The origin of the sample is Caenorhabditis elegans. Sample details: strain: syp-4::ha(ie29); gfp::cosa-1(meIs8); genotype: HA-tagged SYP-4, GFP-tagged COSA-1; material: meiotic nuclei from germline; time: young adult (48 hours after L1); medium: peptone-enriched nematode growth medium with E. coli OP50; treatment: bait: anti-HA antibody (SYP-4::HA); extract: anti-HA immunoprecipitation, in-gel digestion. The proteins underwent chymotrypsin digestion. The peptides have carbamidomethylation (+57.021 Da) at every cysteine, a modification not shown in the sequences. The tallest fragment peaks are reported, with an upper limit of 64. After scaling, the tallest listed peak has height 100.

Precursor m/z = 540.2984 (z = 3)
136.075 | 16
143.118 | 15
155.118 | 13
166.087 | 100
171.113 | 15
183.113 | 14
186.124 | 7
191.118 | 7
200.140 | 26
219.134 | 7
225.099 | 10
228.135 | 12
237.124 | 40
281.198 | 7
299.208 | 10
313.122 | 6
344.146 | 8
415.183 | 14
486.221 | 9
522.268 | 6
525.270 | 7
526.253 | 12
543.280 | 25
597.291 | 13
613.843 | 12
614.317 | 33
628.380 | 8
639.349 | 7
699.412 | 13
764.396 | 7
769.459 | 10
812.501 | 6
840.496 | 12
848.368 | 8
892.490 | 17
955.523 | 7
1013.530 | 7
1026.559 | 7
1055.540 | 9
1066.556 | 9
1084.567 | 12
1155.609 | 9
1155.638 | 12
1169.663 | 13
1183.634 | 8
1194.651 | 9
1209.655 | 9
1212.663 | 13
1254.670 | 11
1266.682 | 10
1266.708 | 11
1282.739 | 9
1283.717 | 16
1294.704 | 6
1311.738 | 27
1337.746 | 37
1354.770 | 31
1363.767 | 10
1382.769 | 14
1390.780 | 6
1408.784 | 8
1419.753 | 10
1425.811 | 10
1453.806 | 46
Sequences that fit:
1. KAVEDAIKDKNVAAF	almost certain
Calculated mass: 1617.8726 Da; Mass error: +0.5 ppm; Share of listed intensity explained: 58%; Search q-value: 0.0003; Measured neutral mass: 1617.873 Da
Ions assigned:
143.118	internal-AV-CO
166.087	y1
171.113	internal-AV
183.113	b2-NH3
200.140	b2
237.124	y2
281.198	b3-H2O
299.208	b3
344.146	internal-VED
415.183	internal-AVED
525.270	b5-H2O
526.253	b5-NH3
543.280	b5
597.291	b6-NH3
614.317	b6
764.396	y7
892.490	y8
1194.651	b11-H2O
1212.663	b11
1294.704	b12-NH3
1311.738	b12
1354.770	a13
1382.769	b13
1419.753	y13
1425.811	a14
1453.806	b14